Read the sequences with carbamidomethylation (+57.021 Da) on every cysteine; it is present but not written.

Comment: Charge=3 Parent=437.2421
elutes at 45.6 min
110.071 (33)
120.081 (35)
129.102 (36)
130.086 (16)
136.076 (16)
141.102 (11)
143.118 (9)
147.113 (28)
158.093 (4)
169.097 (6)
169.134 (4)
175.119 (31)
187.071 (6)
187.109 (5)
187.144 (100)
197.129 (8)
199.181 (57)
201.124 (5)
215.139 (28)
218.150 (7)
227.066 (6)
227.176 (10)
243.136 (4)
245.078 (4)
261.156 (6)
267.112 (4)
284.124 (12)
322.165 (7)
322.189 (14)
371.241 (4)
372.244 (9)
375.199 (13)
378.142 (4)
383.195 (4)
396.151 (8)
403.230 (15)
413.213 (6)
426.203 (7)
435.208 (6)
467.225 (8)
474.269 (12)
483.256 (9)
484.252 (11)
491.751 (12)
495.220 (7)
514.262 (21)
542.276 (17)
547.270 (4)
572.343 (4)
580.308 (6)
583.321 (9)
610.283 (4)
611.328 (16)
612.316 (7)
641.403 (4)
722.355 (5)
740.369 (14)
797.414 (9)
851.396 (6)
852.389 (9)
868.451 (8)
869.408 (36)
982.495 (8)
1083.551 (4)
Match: IITIEEHVNNK (confidence 99%)
Modified residues: none
Theoretical neutral mass: 1308.7038 Da
Share of listed intensity explained: 44%
Bonds covered: 9 of 10
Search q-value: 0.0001
Source protein: Amidohydrolase family protein (GQ588_06810, A0A857DHV4)
Protein positions: 3-13
Organism: Dehalobacter restrictus
Order not shown by the fragments: none
Peak annotations:
| m/z | ion |
|---|---|
| 110.071 | imm. H |
| 129.102 | y1-H2O |
| 130.086 | y1-NH3 |
| 147.113 | y1 |
| 199.181 | a2 |
| 227.176 | b2 |
| 261.156 | y2 |
| 375.199 | y3 |
| 378.142 | internal EEH-H2O |
| 396.151 | internal EEH |
| 426.203 | y7-H2O++ |
| 435.208 | y7++ |
| 474.269 | y4 |
| 491.751 | y8++ |
| 495.220 | internal EEHV |
| 542.276 | y9++ |
| 611.328 | y5 |
| 722.355 | y6-H2O |
| 740.369 | y6 |
| 851.396 | y7-H2O |
| 852.389 | y7-NH3 |
| 869.408 | y7 |
| 982.495 | y8 |
| 1083.551 | y9 |
Likely also present: EDVPADVVAHEK (3+), giving b2 245.078, y3 413.213, y4 484.252, y5 583.321, y7 797.414, y8 868.451

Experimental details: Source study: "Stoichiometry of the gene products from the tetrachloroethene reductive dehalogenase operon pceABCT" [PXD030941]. organism=Dehalobacter restrictus. The sample was digested using trypsin. Note that the data were acquired on Orbitrap Exploris 480 with HCD fragmentation.